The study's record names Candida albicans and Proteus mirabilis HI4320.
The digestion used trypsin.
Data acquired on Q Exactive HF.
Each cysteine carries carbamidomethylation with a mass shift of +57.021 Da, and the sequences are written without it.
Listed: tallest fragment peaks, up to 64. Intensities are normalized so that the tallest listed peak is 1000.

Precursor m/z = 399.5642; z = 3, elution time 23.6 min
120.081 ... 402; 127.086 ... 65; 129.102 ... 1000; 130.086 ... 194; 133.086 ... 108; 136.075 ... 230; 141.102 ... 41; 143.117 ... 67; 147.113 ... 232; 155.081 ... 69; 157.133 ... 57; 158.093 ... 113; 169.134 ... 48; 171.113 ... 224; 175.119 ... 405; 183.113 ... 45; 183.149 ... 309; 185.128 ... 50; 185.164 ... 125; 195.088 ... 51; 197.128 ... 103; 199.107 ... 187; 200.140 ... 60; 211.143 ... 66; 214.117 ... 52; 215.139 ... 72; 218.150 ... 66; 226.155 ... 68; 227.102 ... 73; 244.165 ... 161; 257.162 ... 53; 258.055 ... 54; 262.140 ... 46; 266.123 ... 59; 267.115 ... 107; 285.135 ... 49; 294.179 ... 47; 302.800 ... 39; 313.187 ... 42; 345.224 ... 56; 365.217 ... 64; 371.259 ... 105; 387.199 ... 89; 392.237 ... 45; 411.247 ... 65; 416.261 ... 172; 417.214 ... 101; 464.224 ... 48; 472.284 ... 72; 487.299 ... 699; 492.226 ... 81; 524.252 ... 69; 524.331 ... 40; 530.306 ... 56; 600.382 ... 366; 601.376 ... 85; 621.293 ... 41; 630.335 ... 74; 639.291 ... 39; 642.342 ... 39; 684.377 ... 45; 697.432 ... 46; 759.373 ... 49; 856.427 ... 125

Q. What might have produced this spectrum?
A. VLKPEAGHFAK
How sure: very strong

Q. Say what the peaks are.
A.
m/z 129.102: y1-H2O
m/z 120.081: imm. F
m/z 147.113: y1
m/z 130.086: y1-NH3
m/z 185.164: a2
m/z 856.427: y8
m/z 630.335: y6
m/z 211.143: b4-NH3 2+
m/z 218.150: y2
m/z 365.217: y3
m/z 200.140: y2-H2O
m/z 759.373: y7
m/z 183.113: y3 2+
Probably mixed in: TPIAAAVR (2+, m/z 399.74): y1 175.119, b2 199.107, y3 345.224, y4 416.261, y5 487.299, y6 600.382, y7 697.432